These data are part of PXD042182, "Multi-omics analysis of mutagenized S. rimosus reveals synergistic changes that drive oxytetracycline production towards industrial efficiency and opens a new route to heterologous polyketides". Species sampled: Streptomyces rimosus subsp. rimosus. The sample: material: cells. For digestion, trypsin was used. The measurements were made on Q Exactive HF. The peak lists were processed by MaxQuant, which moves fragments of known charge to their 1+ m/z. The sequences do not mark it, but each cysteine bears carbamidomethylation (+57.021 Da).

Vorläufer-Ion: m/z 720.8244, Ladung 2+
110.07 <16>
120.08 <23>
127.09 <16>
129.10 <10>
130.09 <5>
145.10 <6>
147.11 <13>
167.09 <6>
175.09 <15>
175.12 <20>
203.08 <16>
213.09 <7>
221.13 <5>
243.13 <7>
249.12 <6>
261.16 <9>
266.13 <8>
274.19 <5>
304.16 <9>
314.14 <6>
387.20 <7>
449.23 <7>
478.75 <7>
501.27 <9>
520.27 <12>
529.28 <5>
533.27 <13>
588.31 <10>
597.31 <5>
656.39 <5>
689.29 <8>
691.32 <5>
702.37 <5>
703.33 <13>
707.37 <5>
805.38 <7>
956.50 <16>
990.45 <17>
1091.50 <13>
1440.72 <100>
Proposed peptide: AMFTGQNTNDDVK (near certain)
Mods: none; Formula: C59H93N17O23S; Error: -0.6 ppm; Matched intensity: 26%; Bond coverage: 6 of 12; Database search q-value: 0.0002; Protein match: non-specific serine/threonine protein kinase (pknB1, A0ABY3Z2C0); Location: 366-378; Organism: Streptomyces rimosus; Observed mass: 1439.634 Da; Residues whose order the peaks leave open: A1-M2, G5-Q6, T8-V12
Peak identities:
110.07 <16> "unassigned"
120.08 <23> "immonium F"
127.09 <16> "unassigned"
129.10 <10> "y1-H2O"
130.09 <5> "y1-NH3"
145.10 <6> "unassigned"
147.11 <13> "y1"
167.09 <6> "unassigned"
175.09 <15> "a2"
175.12 <20> "unassigned"
203.08 <16> "b2"
213.09 <7> "unassigned"
221.13 <5> "unassigned"
243.13 <7> "unassigned"
249.12 <6> "unassigned"
261.16 <9> "unassigned"
266.13 <8> "unassigned"
274.19 <5> "unassigned"
304.16 <9> "unassigned"
314.14 <6> "unassigned"
387.20 <7> "unassigned"
449.23 <7> "unassigned"
478.75 <7> "unassigned"
501.27 <9> "unassigned"
520.27 <12> "unassigned"
529.28 <5> "unassigned"
533.27 <13> "unassigned"
588.31 <10> "unassigned"
597.31 <5> "unassigned"
656.39 <5> "unassigned"
689.29 <8> "unassigned"
691.32 <5> "y6"
702.37 <5> "unassigned"
703.33 <13> "unassigned"
707.37 <5> "unassigned"
805.38 <7> "y7"
956.50 <16> "unassigned"
990.45 <17> "y9"
1091.50 <13> "y10"
1440.72 <100> "unassigned"